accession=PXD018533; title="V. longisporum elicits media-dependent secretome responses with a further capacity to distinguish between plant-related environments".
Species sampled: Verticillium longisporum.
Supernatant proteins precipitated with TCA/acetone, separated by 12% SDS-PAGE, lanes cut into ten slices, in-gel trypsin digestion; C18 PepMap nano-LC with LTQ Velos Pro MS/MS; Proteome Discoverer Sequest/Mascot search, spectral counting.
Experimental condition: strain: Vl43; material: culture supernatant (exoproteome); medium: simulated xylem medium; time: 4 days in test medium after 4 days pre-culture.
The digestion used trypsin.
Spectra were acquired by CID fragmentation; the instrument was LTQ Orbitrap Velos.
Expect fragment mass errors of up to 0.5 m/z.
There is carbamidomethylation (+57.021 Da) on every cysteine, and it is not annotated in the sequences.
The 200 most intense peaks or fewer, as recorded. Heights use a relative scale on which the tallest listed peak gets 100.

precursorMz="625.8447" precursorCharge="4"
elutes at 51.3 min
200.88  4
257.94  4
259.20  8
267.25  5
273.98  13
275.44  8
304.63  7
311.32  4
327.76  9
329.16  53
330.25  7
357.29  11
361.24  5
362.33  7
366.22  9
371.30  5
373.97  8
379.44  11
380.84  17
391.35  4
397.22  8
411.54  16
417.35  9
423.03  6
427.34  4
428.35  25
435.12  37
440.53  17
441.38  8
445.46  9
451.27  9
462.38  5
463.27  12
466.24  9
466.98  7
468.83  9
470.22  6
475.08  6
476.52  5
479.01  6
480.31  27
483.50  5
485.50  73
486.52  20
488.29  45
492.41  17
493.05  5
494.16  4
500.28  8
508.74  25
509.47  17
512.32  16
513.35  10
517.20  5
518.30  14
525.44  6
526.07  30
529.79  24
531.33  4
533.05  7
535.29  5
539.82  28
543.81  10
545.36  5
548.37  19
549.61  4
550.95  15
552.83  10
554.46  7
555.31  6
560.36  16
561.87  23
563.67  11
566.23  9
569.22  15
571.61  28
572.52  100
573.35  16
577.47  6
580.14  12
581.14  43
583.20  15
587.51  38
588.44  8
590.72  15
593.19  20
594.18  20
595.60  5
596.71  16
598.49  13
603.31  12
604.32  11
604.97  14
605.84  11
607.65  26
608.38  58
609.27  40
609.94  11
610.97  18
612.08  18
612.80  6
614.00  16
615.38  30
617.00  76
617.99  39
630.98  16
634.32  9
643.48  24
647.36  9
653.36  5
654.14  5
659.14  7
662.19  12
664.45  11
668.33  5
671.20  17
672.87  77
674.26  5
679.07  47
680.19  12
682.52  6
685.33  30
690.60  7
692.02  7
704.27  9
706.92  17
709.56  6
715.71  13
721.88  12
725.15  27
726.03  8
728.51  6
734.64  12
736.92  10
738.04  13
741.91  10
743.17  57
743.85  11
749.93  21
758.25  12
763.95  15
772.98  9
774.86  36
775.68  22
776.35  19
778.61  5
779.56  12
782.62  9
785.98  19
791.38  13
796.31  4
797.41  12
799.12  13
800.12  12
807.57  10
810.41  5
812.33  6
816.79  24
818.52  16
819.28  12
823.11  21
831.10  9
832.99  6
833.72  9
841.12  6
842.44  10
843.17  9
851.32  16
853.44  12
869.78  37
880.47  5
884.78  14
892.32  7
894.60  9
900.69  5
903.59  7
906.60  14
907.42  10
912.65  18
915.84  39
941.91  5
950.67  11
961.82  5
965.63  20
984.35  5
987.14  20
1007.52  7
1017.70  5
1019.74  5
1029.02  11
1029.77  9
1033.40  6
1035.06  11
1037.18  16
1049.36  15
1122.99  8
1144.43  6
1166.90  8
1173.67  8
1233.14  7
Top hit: KEVLLSAGAFQSPQLLM(+15.99)VSGVGPR
P(correct): 99%
Molecular formula: C111H186N30O33S | Theoretical neutral mass: 2499.3519 Da | Precursor mass error: -0.9 ppm | Matched intensity: 19% | Bonds covered: 9 of 23 | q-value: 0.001
Explained peaks: 329.16 y3 or a3 | 357.29 b3 | 428.35 y4 | 485.50 y5 | 486.52 y5 isotope | 554.46 y6-H2O | 572.52 y6 | 573.35 y6 isotope | 679.07 y13 2+ | 743.17 y14 2+ | 816.79 y15 2+ | 818.52 y8 | 842.44 b16 2+ | 869.78 b9 | 915.84 b17 2+ | 1037.18 b20 2+